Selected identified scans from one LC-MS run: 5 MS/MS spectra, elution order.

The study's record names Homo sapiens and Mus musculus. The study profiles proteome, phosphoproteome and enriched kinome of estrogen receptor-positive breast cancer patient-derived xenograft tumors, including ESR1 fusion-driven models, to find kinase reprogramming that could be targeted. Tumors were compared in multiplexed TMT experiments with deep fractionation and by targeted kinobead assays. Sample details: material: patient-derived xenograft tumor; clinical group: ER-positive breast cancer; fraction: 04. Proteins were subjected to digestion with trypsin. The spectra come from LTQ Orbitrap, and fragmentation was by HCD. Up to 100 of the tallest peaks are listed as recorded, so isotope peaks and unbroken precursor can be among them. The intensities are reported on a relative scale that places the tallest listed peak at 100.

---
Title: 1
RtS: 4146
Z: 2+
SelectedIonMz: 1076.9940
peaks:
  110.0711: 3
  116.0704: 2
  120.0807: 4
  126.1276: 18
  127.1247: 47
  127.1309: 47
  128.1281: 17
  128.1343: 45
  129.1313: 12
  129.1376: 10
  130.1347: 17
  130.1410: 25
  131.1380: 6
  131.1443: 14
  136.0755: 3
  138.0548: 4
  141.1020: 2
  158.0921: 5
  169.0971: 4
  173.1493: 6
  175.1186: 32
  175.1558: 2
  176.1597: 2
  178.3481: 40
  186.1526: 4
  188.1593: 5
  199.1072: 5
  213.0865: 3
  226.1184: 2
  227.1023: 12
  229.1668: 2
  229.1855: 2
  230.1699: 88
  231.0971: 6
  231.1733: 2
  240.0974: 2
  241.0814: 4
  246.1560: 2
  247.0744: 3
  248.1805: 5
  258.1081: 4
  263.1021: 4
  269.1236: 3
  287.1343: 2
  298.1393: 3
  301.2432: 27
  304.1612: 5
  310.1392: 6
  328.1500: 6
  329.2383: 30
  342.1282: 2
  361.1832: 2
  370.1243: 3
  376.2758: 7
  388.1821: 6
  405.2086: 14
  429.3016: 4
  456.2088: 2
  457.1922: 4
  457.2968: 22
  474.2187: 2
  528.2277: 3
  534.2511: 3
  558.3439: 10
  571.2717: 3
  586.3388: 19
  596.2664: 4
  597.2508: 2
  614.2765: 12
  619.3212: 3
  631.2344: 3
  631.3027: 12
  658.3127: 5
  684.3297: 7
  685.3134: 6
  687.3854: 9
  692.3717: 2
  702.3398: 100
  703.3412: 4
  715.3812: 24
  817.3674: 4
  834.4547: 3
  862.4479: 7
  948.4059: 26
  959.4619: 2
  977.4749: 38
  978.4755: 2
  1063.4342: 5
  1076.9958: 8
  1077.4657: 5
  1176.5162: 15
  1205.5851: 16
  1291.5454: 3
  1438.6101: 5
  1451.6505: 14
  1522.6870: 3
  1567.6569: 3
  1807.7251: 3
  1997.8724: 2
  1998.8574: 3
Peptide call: [+229.1629]-VQEEFDIDMDAPETER - 99%
Fragment ions: 120.0807 (imm F), 126.1276 (tag reporter), 127.1247 (tag reporter), 127.1309 (tag reporter), 128.1281 (tag reporter), 128.1343 (tag reporter), 129.1313 (tag reporter), 129.1376 (tag reporter), 130.1347 (tag reporter), 130.1410 (tag reporter), 131.1380 (tag reporter), 131.1443 (tag reporter), 141.1020 (int. AP-CO), 158.0921 (y1-NH3), 169.0971 (int. AP), 175.1186 (y1), 199.1072 (int. PE-CO), 213.0865 (int. ET-H2O), 227.1023 (int. PE), 230.1699 (tag ion), 231.0971 (int. ET), 231.1733 (tag ion 13C), 240.0974 (int. QE-H2O), 247.0744 (int. DM), 258.1081 (int. QE), 263.1021 (int. FD), 287.1343 (y2-NH3), 298.1393 (int. APE), 301.2432 (a1), 304.1612 (y2), 310.1392 (int. PET-H2O), 328.1500 (int. PET), 329.2383 (b1), 388.1821 (y3-NH3), 405.2086 (y3), 429.3016 (a2), 457.1922 (int. PETE), 457.2968 (b2), 534.2511 (y4), 558.3439 (a3), 586.3388 (b3), 614.2765 (y5-NH3), 631.3027 (y5), 684.3297 (y6-H2O), 685.3134 (y6-NH3), 687.3854 (a4), 702.3398 (y6), 703.3412 (y6 13C), 715.3812 (b4), 817.3674 (y7), 834.4547 (a5), 862.4479 (b5), 948.4059 (y8), 959.4619 (b6-H2O), 977.4749 (b6), 978.4755 (b6 13C), 1063.4342 (y9), 1076.9958 (prec^2), 1176.5162 (y10), 1205.5851 (b8), 1291.5454 (y11), 1438.6101 (y12), 1451.6505 (b10), 1522.6870 (b11), 1567.6569 (y13), 1807.7251 (y15-NH3)

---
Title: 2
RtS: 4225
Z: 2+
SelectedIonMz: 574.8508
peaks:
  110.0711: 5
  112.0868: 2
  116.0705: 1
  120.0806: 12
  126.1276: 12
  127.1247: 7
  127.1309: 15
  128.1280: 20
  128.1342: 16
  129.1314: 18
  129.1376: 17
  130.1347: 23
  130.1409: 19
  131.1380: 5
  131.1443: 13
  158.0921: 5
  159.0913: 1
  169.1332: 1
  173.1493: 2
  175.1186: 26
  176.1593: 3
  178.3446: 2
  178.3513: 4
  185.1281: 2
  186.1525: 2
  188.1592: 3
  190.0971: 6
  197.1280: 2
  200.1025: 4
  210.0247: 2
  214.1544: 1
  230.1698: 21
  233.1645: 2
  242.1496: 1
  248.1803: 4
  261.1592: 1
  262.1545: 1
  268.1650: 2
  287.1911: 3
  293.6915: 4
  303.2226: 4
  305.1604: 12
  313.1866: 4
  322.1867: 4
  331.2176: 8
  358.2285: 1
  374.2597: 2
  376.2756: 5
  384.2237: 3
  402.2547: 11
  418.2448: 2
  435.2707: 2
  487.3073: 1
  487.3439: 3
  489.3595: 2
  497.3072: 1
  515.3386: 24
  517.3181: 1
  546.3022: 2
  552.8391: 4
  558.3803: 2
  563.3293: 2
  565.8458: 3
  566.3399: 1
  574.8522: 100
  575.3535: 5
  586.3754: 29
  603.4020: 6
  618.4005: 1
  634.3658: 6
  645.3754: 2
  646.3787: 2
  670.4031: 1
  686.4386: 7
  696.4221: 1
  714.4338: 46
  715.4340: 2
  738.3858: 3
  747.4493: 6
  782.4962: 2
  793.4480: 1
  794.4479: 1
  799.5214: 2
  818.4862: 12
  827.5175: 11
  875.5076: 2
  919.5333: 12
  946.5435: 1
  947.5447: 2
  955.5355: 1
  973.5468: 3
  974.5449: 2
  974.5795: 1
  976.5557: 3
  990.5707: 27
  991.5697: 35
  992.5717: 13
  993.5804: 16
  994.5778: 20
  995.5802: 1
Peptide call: [+229.1629]-TALAQIFR - 99%
Fragment ions: 112.0868 (imm R-NH3), 120.0806 (imm F), 126.1276 (tag reporter), 127.1247 (tag reporter), 127.1309 (tag reporter), 128.1280 (tag reporter), 128.1342 (tag reporter), 129.1314 (tag reporter), 129.1376 (tag reporter), 130.1347 (tag reporter), 130.1409 (tag reporter), 131.1380 (tag reporter), 131.1443 (tag reporter), 158.0921 (y1-NH3), 175.1186 (y1), 185.1281 (int. AL), 200.1025 (int. AQ), 214.1544 (int. QI-CO), 230.1698 (tag ion), 233.1645 (int. IF-CO), 242.1496 (int. QI), 261.1592 (int. IF), 303.2226 (a1), 305.1604 (y2-NH3), 313.1866 (int. LAQ), 322.1867 (y2), 331.2176 (b1), 374.2597 (a2), 384.2237 (int. ALAQ), 402.2547 (b2), 418.2448 (y3-NH3), 435.2707 (y3), 487.3439 (a3), 515.3386 (b3), 546.3022 (y4-NH3), 558.3803 (a4), 563.3293 (y4), 565.8458 (prec-H2O^2), 566.3399 (prec-NH3^2), 574.8522 (prec^2), 575.3535 (prec^2 13C), 586.3754 (b4), 634.3658 (y5), 686.4386 (a5), 696.4221 (b5-H2O), 714.4338 (b5), 715.4340 (b5 13C), 747.4493 (y6), 799.5214 (a6), 818.4862 (y7), 827.5175 (b6), 974.5795 (b7)

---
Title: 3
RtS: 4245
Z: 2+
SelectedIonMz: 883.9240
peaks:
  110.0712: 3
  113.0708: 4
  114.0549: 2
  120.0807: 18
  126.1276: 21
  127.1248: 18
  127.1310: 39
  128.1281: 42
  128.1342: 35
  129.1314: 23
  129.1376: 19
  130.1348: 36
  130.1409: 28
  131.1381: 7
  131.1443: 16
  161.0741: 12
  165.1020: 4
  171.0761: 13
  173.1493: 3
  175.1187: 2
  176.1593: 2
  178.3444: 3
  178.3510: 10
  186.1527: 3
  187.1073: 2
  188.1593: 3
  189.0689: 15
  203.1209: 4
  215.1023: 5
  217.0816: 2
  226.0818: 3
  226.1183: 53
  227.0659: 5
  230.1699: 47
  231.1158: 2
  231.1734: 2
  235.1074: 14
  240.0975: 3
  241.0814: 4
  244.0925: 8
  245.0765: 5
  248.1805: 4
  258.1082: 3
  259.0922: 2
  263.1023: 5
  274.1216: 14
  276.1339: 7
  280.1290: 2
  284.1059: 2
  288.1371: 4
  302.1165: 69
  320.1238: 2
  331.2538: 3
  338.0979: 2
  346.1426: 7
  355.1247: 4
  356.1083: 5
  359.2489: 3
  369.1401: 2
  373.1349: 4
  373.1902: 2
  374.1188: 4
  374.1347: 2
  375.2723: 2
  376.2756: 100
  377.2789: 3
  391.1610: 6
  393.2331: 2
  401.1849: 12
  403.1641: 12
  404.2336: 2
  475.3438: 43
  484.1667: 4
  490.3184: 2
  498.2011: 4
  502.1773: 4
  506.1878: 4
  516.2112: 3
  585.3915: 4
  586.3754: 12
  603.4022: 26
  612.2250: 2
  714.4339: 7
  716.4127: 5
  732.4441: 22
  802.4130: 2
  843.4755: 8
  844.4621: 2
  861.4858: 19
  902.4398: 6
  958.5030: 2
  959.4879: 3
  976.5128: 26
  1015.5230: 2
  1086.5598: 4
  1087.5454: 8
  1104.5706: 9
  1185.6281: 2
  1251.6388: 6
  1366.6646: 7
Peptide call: [+42.0106]-AGMVDFQDEEQVK[+229.1629] - 99%
Fragment ions: 114.0549 (b1), 120.0807 (imm F), 126.1276 (tag reporter), 127.1248 (tag reporter), 127.1310 (tag reporter), 128.1281 (tag reporter), 128.1342 (tag reporter), 129.1314 (tag reporter), 129.1376 (tag reporter), 130.1348 (tag reporter), 130.1409 (tag reporter), 131.1381 (tag reporter), 131.1443 (tag reporter), 161.0741 (int. GM-CO), 171.0761 (b2), 187.1073 (int. VD-CO), 189.0689 (int. GM), 203.1209 (int. MV-CO), 215.1023 (int. VD), 217.0816 (int. DE-CO), 227.0659 (int. DE-H2O), 230.1699 (tag ion), 231.1158 (int. MV), 231.1734 (tag ion 13C), 235.1074 (int. DF-CO), 240.0975 (int. EQ-H2O), 241.0814 (int. EE-H2O), 244.0925 (int. QD), 245.0765 (int. DE), 258.1082 (int. EQ), 259.0922 (int. EE), 263.1023 (int. DF), 274.1216 (a3), 276.1339 (int. FQ), 284.1059 (b3-H2O), 288.1371 (int. GMV), 302.1165 (b3), 346.1426 (int. MVD), 355.1247 (int. QDE-H2O), 356.1083 (int. DEE-H2O), 359.2489 (y1-NH3), 373.1349 (int. QDE), 373.1902 (a4), 374.1188 (int. DEE), 376.2756 (y1), 377.2789 (y1 13C), 391.1610 (int. DFQ), 401.1849 (b4), 403.1641 (int. GMVD), 475.3438 (y2), 498.2011 (b5-H2O), 502.1773 (int. QDEE), 506.1878 (int. DFQD), 516.2112 (b5), 585.3915 (y3-H2O), 586.3754 (y3-NH3), 603.4022 (y3), 714.4339 (y4-H2O), 732.4441 (y4), 843.4755 (y5-H2O), 844.4621 (y5-NH3), 861.4858 (y5), 958.5030 (y6-H2O), 959.4879 (y6-NH3), 976.5128 (y6), 1086.5598 (y7-H2O), 1087.5454 (y7-NH3), 1104.5706 (y7), 1251.6388 (y8), 1366.6646 (y9)

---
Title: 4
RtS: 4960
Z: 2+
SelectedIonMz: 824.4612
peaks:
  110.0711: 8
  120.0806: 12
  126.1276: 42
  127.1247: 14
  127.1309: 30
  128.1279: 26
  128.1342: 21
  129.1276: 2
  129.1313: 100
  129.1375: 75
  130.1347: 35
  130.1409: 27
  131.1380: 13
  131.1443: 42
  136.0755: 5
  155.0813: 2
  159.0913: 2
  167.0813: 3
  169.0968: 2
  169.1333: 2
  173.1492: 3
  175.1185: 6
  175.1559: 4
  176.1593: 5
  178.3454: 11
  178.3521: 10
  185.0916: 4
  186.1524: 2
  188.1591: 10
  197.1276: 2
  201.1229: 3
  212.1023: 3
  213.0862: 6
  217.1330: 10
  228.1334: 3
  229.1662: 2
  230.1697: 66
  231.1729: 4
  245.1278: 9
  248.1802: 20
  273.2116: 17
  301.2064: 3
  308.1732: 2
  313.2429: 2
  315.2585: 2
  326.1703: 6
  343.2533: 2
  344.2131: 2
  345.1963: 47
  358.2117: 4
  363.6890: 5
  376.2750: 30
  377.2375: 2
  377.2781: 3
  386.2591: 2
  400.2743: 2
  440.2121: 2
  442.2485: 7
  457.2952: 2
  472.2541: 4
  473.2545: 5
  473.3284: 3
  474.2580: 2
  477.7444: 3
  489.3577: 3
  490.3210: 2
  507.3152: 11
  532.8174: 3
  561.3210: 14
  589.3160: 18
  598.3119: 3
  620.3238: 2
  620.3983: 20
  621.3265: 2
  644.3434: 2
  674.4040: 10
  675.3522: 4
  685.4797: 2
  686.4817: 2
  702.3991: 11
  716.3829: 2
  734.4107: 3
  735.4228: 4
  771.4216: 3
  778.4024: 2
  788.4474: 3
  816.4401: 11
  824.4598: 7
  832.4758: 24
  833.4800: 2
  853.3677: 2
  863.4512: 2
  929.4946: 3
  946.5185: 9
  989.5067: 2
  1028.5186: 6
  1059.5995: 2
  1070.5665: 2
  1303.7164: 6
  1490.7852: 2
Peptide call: [+229.1629]-DPFLNPDLMK[+229.1629] - 99%
Fragment ions: 120.0806 (imm F), 126.1276 (tag reporter), 127.1247 (tag reporter), 127.1309 (tag reporter), 128.1279 (tag reporter), 128.1342 (tag reporter), 129.1276 (tag reporter), 129.1313 (tag reporter), 129.1375 (tag reporter), 130.1347 (tag reporter), 130.1409 (tag reporter), 131.1380 (tag reporter), 131.1443 (tag reporter), 185.0916 (int. PD-CO), 212.1023 (int. NP), 213.0862 (int. PD), 217.1330 (int. PF-CO), 228.1334 (int. LN), 230.1697 (tag ion), 231.1729 (tag ion 13C), 245.1278 (int. PF), 326.1703 (int. PDL), 345.1963 (b1), 358.2117 (int. PFL), 376.2750 (y1), 377.2781 (y1 13C), 440.2121 (int. LNPD), 442.2485 (b2), 472.2541 (int. PFLN), 507.3152 (y2), 561.3210 (a3), 589.3160 (b3), 620.3983 (y3), 674.4040 (a4), 702.3991 (b4), 735.4228 (y4), 788.4474 (a5), 816.4401 (b5), 824.4598 (prec^2), 832.4758 (y5), 833.4800 (y5 13C), 929.4946 (y6-NH3), 946.5185 (y6), 1028.5186 (b7), 1059.5995 (y7), 1303.7164 (y9)

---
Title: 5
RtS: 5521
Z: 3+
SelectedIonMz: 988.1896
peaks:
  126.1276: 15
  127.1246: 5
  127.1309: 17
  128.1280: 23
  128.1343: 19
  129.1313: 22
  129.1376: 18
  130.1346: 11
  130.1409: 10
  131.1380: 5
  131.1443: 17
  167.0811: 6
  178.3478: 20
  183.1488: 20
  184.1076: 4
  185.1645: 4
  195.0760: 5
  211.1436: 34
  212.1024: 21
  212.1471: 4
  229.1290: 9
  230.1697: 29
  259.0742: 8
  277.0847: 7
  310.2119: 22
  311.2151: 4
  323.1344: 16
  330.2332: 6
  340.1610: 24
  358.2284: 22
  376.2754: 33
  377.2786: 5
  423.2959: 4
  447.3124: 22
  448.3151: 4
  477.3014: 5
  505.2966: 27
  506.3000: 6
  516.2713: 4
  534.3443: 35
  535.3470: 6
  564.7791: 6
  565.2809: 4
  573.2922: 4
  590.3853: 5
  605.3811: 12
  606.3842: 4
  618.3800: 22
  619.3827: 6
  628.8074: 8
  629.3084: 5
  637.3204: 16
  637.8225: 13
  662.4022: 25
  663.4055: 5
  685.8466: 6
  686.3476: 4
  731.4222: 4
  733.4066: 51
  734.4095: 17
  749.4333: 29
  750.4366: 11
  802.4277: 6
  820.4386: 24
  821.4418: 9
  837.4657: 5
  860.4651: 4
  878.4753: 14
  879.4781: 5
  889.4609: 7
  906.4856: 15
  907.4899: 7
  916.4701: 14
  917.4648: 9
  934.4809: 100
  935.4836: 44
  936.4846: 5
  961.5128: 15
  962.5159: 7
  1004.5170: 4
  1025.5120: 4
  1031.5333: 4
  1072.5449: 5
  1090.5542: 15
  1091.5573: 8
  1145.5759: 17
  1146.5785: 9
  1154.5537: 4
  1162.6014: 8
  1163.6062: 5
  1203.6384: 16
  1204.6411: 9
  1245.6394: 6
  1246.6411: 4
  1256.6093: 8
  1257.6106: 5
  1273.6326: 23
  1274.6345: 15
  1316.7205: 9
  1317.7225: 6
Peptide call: [+229.1629]-QFIDSNPNQPLVILEM[+15.9949]ESGASAK[+229.1629] - 99%
Fragment ions: 126.1276 (tag reporter), 127.1246 (tag reporter), 127.1309 (tag reporter), 128.1280 (tag reporter), 128.1343 (tag reporter), 129.1313 (tag reporter), 129.1376 (tag reporter), 130.1346 (tag reporter), 130.1409 (tag reporter), 131.1380 (tag reporter), 131.1443 (tag reporter), 183.1488 (int. PL-CO), 184.1076 (int. NP-CO), 211.1436 (int. PL), 212.1024 (int. NP), 212.1471 (int. PL 13C), 230.1697 (tag ion), 259.0742 (int. EM[+15.9949]-H2O), 277.0847 (int. EM[+15.9949]), 310.2119 (int. PLV), 311.2151 (int. PLV 13C), 330.2332 (a1), 340.1610 (int. PNQ), 358.2284 (b1), 376.2754 (y1), 377.2786 (y1 13C), 423.2959 (int. PLVI), 447.3124 (y2), 448.3151 (y2 13C), 477.3014 (a2), 505.2966 (b2), 506.3000 (b2 13C), 534.3443 (y3), 535.3470 (y3 13C), 590.3853 (a3), 605.3811 (y4), 606.3842 (y4 13C), 618.3800 (b3), 619.3827 (b3 13C), 662.4022 (y5), 663.4055 (y5 13C), 731.4222 (y6-H2O), 733.4066 (b4), 734.4095 (b4 13C), 749.4333 (y6), 750.4366 (y6 13C), 802.4277 (b5-H2O), 820.4386 (b5), 821.4418 (b5 13C), 860.4651 (y7-H2O), 878.4753 (y7), 879.4781 (y7 13C), 906.4856 (a6), 907.4899 (a6 13C), 916.4701 (b6-H2O), 934.4809 (b6), 935.4836 (b6 13C), 936.4846 (b6 13C2), 961.5128 (y8-CH4SO), 962.5159 (y8-CH4SO 13C), 1025.5120 (y8), 1031.5333 (b7), 1090.5542 (y9-CH4SO), 1091.5573 (y9-CH4SO 13C), 1145.5759 (b8), 1146.5785 (b8 13C), 1154.5537 (y9), 1203.6384 (y10-CH4SO), 1204.6411 (y10-CH4SO 13C), 1245.6394 (a9), 1246.6411 (a9 13C), 1256.6093 (b9-NH3), 1257.6106 (b9-NH3 13C), 1273.6326 (b9), 1274.6345 (b9 13C), 1316.7205 (y11-CH4SO), 1317.7225 (y11-CH4SO 13C)